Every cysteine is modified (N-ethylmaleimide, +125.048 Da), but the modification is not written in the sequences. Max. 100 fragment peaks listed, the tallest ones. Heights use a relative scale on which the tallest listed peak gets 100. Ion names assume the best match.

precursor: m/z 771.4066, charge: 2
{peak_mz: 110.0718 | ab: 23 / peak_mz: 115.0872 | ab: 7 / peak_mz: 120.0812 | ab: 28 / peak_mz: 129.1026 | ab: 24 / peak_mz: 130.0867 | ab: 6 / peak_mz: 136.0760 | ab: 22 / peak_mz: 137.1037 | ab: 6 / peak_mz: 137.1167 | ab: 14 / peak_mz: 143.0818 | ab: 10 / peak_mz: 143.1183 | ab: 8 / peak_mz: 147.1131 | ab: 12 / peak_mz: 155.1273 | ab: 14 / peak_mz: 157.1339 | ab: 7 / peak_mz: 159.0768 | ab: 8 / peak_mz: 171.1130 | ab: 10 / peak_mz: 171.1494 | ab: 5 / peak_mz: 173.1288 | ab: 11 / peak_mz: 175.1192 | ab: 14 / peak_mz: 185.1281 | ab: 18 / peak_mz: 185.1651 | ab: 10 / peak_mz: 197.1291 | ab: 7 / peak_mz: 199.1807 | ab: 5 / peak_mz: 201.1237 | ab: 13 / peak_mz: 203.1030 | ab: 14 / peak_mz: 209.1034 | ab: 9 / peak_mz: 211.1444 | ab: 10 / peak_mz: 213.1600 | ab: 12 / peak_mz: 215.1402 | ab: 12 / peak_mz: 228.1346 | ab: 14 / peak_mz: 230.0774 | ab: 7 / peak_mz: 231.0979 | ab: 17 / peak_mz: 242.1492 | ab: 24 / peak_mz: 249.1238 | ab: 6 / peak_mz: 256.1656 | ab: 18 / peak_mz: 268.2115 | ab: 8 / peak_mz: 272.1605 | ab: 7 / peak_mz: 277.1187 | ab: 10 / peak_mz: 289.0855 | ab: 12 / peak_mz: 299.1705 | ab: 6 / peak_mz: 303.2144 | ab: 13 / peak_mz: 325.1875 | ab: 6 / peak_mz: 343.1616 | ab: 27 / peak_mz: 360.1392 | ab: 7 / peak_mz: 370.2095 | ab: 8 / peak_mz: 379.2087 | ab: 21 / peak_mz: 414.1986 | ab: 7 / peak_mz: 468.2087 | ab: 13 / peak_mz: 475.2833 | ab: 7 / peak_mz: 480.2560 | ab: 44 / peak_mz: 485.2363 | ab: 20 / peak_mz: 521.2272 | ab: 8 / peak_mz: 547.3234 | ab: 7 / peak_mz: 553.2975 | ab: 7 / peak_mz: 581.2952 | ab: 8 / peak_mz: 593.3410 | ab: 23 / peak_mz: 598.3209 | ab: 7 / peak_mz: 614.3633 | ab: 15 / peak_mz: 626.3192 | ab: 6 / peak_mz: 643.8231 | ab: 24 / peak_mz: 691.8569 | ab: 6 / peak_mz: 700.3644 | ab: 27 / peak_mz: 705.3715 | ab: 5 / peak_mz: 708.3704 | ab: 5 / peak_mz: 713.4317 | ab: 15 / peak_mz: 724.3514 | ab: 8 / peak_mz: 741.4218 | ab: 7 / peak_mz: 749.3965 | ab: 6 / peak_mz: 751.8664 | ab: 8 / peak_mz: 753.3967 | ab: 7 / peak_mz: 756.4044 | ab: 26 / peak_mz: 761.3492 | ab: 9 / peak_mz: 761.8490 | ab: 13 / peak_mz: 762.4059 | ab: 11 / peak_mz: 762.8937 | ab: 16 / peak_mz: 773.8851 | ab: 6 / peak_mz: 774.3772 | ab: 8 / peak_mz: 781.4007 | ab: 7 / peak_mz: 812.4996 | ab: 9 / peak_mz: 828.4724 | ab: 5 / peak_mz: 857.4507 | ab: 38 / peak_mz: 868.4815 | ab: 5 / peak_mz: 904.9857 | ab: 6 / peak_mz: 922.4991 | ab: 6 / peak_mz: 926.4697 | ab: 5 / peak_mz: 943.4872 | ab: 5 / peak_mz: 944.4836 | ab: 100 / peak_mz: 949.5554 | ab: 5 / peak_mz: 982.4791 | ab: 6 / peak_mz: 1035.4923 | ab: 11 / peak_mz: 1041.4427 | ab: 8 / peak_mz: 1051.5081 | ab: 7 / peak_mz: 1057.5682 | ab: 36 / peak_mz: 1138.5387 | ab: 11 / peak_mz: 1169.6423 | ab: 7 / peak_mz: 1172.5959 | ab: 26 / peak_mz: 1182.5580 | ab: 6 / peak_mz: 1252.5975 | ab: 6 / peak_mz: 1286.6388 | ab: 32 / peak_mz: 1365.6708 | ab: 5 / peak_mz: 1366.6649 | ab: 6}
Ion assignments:
185.13	y1 +R(+10)
242.15	y2 +G
379.21	y3 +H
480.26	y4 +T
593.34	y5 +I
756.40	y6 +Y
857.45	y7 +T
944.48	y8 +S
1057.57	y9 +L
1172.60	y10 +D
1286.64	y11 +N
643.82	y11++
700.36	y12++ +L
143.08	b2 +AA
256.17	b3 +L
370.21	b4 +N
485.24	b5 +D
598.32	b6 +L
926.47	y8-H2O
691.86	y12-NH3++
468.21	b5-NH3
581.30	b6-NH3
115.09	a2
762.89	prec-NH3++
173.13	int(LS-CO)
197.13	int(IT-H2O)
201.12	int(LS)
215.14	int(IT)
228.13	int(LN)
230.08	int(ND)
299.17	int(ALN)
343.16	int(LND)
414.20	int(ALND)
110.07	immonium H
136.08	immonium Y
Peptide: AALNDLSTYITHGR(+10)
Conf.: near certain
Intensity explained: 55% | Cleavages seen: 12 of 13 | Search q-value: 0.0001 | Protein: Widerborst, isoform H (wdb, A0A6F7R657) | Location: 271-284 | Species: Drosophila melanogaster | Order not shown by the fragments: none

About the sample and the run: The analysed material came from Drosophila melanogaster. Experimental condition: strain: S2R+; material: cells; silac mix: Hakai knockdown (heavy) vs lacZ control knockdown (light), forward. Protease for the digest: trypsin. Instrument: Q Exactive Plus, HCD.